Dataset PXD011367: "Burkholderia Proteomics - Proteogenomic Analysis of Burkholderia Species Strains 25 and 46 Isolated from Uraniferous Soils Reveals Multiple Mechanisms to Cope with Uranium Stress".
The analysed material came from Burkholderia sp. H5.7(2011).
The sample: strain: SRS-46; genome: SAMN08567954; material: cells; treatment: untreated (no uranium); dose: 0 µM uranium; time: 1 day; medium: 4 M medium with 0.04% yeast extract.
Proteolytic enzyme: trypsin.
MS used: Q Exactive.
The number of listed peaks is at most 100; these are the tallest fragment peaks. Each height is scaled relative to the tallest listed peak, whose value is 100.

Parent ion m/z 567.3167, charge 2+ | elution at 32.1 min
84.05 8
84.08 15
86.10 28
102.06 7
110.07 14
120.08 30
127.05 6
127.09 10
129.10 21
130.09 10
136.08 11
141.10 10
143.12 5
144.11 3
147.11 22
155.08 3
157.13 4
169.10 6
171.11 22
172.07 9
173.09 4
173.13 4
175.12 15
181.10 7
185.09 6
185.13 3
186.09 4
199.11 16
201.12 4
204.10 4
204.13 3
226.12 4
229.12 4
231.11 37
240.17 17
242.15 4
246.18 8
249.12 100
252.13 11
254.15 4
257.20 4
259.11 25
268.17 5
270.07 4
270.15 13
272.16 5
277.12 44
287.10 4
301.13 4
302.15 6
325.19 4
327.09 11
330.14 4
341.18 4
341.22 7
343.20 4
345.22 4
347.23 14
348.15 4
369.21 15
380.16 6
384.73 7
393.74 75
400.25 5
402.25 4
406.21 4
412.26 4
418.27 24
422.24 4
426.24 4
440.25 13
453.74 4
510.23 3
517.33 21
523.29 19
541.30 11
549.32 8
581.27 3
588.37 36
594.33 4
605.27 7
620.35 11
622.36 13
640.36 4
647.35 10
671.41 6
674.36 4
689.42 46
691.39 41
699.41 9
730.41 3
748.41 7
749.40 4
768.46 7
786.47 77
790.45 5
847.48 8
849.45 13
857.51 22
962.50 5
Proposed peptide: EFAPTAVATVK
How sure: 99%
Alternatives: -
Formula: C52H84N12O16 | Mass error: +5.3 ppm | Share of listed intensity explained: 64% | Cleavages seen: 9 of 10 | Protein match: Phosphoglycerate kinase (pgk, A0AB73FTK0) | Measured neutral mass: 1132.619 Da | Residues whose order the peaks leave open: E1-F2
Interpreted peaks:
84.05	immonium E-H2O
84.08	immonium K-NH3
102.06	a1
120.08	immonium F
129.10	y1-H2O
130.09	y1-NH3
141.10	AP-CO internal
143.12	AV-CO internal
147.11	y1
155.08	TA-H2O internal
169.10	AP internal
171.11	AV internal
173.09	TA internal
173.13	TV-CO internal
181.10	PT-H2O internal
199.11	PT internal
201.12	TV internal
242.15	AVA internal
246.18	y2
249.12	a2
252.13	APT-H2O internal
254.15	TAV-H2O internal
259.11	b2-H2O
270.15	APT internal
272.16	TAV internal
277.12	b2
330.14	b3-H2O
341.18	APTA internal
343.20	TAVA internal
347.23	y3
348.15	b3
369.21	PTAV internal
384.73	y8-H2O^2
393.74	y8^2
400.25	y4-H2O
418.27	y4
440.25	PTAVA internal
517.33	y5
541.30	PTAVAT internal
588.37	y6
671.41	y7-H2O
689.42	y7
768.46	y8-H2O
786.47	y8
857.51	y9